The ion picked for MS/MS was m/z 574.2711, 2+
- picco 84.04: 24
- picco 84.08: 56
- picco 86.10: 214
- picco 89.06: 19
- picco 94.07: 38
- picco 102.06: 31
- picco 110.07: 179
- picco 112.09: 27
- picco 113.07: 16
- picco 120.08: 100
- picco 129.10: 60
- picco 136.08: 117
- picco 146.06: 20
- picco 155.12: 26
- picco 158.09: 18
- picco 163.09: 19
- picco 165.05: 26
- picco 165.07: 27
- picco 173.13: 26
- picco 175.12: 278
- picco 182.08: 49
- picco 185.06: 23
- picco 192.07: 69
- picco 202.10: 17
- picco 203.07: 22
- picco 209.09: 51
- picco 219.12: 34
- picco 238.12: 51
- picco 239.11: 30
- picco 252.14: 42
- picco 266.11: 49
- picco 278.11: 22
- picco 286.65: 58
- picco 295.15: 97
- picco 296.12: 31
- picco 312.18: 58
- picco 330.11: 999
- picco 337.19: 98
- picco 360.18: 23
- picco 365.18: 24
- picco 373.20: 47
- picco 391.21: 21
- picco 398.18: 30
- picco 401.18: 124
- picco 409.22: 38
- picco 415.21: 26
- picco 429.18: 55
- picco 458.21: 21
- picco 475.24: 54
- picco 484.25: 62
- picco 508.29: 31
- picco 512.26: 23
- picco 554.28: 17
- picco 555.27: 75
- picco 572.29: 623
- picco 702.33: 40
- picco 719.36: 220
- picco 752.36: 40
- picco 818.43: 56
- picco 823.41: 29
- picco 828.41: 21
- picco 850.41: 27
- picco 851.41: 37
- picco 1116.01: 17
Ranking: {"(pyro)-QAM(ox)VFPYHR": "very high, 99%"}
Mods: cyclisation to pyroglutamate on the N-terminus and oxidation on M3 | Theoretical neutral mass: 1146.5280 Da | Precursor mass error: -0.4 ppm | Explained intensity: 69% | Cleavages seen: 6 of 8 | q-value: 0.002 | From protein: Neurogenic locus notch homolog protein 3 (NOTCH3, Q9UM47) | Measured neutral mass: 1146.528 Da | Order not shown by the fragments: Q1-M3
Peak identities: 84.04 is a1+ | 110.07 is imm(H) | 112.09 is imm(R-NH3) | 120.08 is imm(F) | 136.08 is imm(Y) | 158.09 is y1-NH3+ | 165.07 is b2-H2O+ | 175.12 is y1+ | 266.11 is b3-CH4SO+ | 286.65 is y4++ | 295.15 is y2-NH3+ | 312.18 is y2+ | 330.11 is b3+ | 360.18 is y5++ | 398.18 is int. PYH | 401.18 is a4+ | 429.18 is b4+ | 458.21 is y3-NH3+ | 475.24 is y3+ | 554.28 is y4-H2O+ | 555.27 is y4-NH3+ | 572.29 is y4+ | 702.33 is y5-NH3+ | 719.36 is y5+ | 818.43 is y6+

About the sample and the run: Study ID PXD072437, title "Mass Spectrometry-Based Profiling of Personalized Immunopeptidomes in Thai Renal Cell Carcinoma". Origin (species): Homo sapiens. Recorded for this sample: material: kidney tumour tissue; clinical group: renal cell carcinoma; extract: HLA class I immunopeptides (W6/32 immunoprecipitation); fraction: 3. The peptides were not produced by a protease digestion step. For these measurements the instrument was Q Exactive HF.